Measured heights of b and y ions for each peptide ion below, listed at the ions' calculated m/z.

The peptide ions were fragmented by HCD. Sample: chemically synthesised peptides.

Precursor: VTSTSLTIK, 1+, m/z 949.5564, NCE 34
147.113 | 330 = y1
201.123 | 340 = b2
260.197 | 290 = y2
288.155 | 60 = b3
361.245 | 1000 = y3
389.203 | 210 = b4
474.329 | 470 = y4
476.235 | 170 = b5
561.361 | 470 = y5
589.319 | 190 = b6
662.408 | 230 = y6
690.367 | 270 = b7
749.440 | 390 = y7
803.451 | 70 = b8
850.488 | 180 = y8

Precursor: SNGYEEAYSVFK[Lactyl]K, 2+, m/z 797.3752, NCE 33
147.113 | 244 = y1
202.082 | 643 = b2
259.104 | 831 = b3
347.229 | 816 = y2
422.167 | 76 = b4
494.297 | 1000 = y3
551.210 | 33 = b5
593.366 | 275 = y4
680.252 | 23 = b6
680.398 | 635 = y5
751.289 | 29 = b7
843.461 | 655 = y6
914.498 | 649 = y7
1043.541 | 539 = y8
1172.583 | 593 = y9
1335.647 | 120 = y10
1392.668 | 187 = y11

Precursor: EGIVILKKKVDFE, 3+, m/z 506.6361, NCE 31
148.060 | 380 = y1
187.071 | 40 = b2
295.129 | 180 = y2
300.155 | 20 = b3
383.211 | 10 = y6^2
399.224 | 20 = b4
410.156 | 30 = y3
447.258 | 130 = y7^2
503.800 | 400 = y8^2
560.342 | 1000 = y9^2
609.876 | 940 = y10^2
637.319 | 50 = y5
666.419 | 120 = y11^2
685.924 | 30 = b12^2
694.929 | 150 = y12^2
765.414 | 110 = y6
893.509 | 100 = y7
1006.593 | 60 = y8

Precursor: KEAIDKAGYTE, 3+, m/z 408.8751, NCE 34
148.060 | 1000 = y1
249.108 | 80 = y2
258.145 | 50 = b2
329.182 | 70 = b3
407.227 | 30 = b8^2
442.266 | 50 = b4
488.759 | 10 = b9^2
539.282 | 20 = b10^2
557.293 | 70 = b5
685.388 | 30 = b6

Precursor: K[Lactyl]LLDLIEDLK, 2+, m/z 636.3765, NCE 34
147.113 | 992 = y1
260.197 | 388 = y2
314.207 | 418 = b2
375.224 | 346 = y3
427.292 | 353 = b3
504.266 | 284 = y4
542.318 | 134 = b4
617.350 | 154 = y5
730.435 | 325 = y6
845.461 | 542 = y7
958.546 | 1000 = y8
1071.630 | 284 = y9

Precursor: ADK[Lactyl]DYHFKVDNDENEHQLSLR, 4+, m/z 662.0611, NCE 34
175.119 | 584 = y1
187.071 | 285 = b2
288.203 | 99 = y2
375.235 | 523 = y3
377.222 | 395 = y6^2
387.187 | 247 = b3
401.672 | 22 = b6^2
441.743 | 70 = y7^2
488.319 | 686 = y4
498.765 | 149 = y8^2
502.214 | 129 = b4
563.286 | 160 = y9^2
566.280 | 66 = y14^3
588.788 | 45 = b9^2
615.303 | 74 = y15^3
616.378 | 1000 = y5
620.799 | 113 = y10^2
646.301 | 64 = b10^2
660.989 | 251 = y16^3
665.278 | 47 = b5
677.821 | 278 = y11^2
715.343 | 279 = y17^3
719.975 | 40 = b17^3
735.334 | 444 = y12^2
753.437 | 558 = y6
753.686 | 408 = y18^3
760.836 | 50 = b12^2
784.869 | 368 = y13^2
802.337 | 121 = b6
820.391 | 471 = y19^3
848.916 | 388 = y14^2
858.733 | 441 = y20^3
882.479 | 182 = y7
922.450 | 329 = y15^2
946.900 | 43 = b15^2
949.405 | 82 = b7
990.980 | 84 = y16^2
996.522 | 260 = y8
1077.500 | 55 = b8
1125.565 | 113 = y9
1130.025 | 42 = y18^2
1240.592 | 89 = y10
1354.635 | 89 = y11
1469.661 | 77 = y12
1568.730 | 30 = y13

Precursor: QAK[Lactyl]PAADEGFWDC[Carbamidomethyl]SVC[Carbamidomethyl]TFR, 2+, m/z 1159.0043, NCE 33
175.119 | 312 = y1
200.103 | 167 = b2
322.187 | 123 = y2
400.219 | 1000 = b3
423.235 | 114 = y3
1044.424 | 273 = y8
1678.662 | 263 = y13

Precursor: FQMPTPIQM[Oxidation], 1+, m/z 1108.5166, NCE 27
276.134 | 100 = b2
294.112 | 170 = y2
407.175 | 60 = b3
504.249 | 1000 = y4
605.296 | 70 = y5
702.349 | 580 = y6
815.412 | 120 = b7
833.390 | 220 = y7
943.471 | 60 = b8

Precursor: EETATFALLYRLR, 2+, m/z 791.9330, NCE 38
175.119 | 1000 = y1
259.092 | 833 = b2
288.203 | 286 = y2
360.140 | 428 = b3
417.271 | 71 = y6^2
431.177 | 119 = b4
444.304 | 119 = y3
452.790 | 95 = y7^2
526.324 | 190 = y8^2
532.225 | 119 = b5
576.848 | 238 = y9^2
607.367 | 190 = y4
612.367 | 214 = y10^2
662.890 | 714 = y11^2
720.452 | 286 = y5
727.412 | 405 = y12^2
750.330 | 71 = b7
833.536 | 238 = y6
904.573 | 428 = y7
1051.641 | 357 = y8
1152.689 | 310 = y9
1223.726 | 143 = y10
1295.663 | 167 = b11
1324.774 | 71 = y11
1408.747 | 71 = b12

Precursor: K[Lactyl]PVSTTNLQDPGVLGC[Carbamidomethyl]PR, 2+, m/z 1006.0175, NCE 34
175.119 | 94 = y1
272.172 | 148 = y2
298.176 | 258 = b2
397.245 | 1000 = b3
484.277 | 88 = b4
585.324 | 36 = b5
758.398 | 33 = y7
800.415 | 45 = b7
1156.584 | 136 = b10
1426.711 | 67 = y13

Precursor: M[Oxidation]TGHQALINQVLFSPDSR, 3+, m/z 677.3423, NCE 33
175.119 | 81 = y1
237.619 | 21 = y4^2
249.090 | 17 = b2
262.151 | 479 = y2
286.118 | 12 = b5^2
321.637 | 31 = b6^2
377.178 | 28 = y3
378.179 | 96 = b7^2
434.721 | 69 = b8^2
443.171 | 33 = b4
474.231 | 151 = y4
491.742 | 149 = b9^2
555.772 | 309 = b10^2
561.263 | 334 = y5
571.229 | 60 = b5
605.306 | 44 = b11^2
642.266 | 196 = b6
708.331 | 728 = y6
755.350 | 547 = b7
821.415 | 1000 = y7
868.435 | 399 = b8
920.484 | 250 = y8
982.477 | 162 = b9
1048.542 | 52 = y9
1110.536 | 118 = b10
1162.585 | 46 = y10
1209.604 | 28 = b11

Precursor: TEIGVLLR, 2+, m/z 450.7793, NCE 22
175.119 | 30 = y1
231.098 | 1000 = b2
288.203 | 30 = y2
335.734 | 110 = y6^2
344.182 | 100 = b3
401.203 | 20 = b4
401.287 | 110 = y3
500.271 | 20 = b5
500.355 | 50 = y4
557.377 | 430 = y5
670.461 | 520 = y6
799.504 | 10 = y7